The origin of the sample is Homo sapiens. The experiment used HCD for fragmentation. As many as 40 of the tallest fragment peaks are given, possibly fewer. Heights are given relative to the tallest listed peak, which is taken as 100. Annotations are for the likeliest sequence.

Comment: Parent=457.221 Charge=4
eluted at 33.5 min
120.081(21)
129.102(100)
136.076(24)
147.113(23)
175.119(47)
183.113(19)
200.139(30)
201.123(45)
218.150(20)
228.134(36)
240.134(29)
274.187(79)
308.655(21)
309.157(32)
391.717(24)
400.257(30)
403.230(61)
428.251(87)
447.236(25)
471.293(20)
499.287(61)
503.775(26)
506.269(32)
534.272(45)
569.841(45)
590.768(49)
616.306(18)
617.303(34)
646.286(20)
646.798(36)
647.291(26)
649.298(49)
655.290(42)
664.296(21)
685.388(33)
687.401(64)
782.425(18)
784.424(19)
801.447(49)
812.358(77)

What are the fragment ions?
{"y1 +R": 175.119, "y2 +V": 274.187, "y3 +E": 403.230, "y4 +M": 534.272, "y5 +D": 649.298, "y6 +Y": 812.358, "y10^2": 664.296, "b4": 428.251, "b5 +A": 499.287, "b11^2": 646.798, "y9-18^2": 590.768, "y10-18^2": 655.290, "a4": 400.257, "a5": 471.293, "imm Y": 136.076}

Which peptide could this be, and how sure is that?
  KIDAAEEEKYDMEVR (prob. 0.99)

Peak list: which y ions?
y1, y2, y3, y4, y5, y6 and y10.

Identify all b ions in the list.
b4, b5 and b11.

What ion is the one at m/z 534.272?
The identity of the m/z 534.272 peak is y4: the last 4 residues (MEVR), charge 1+.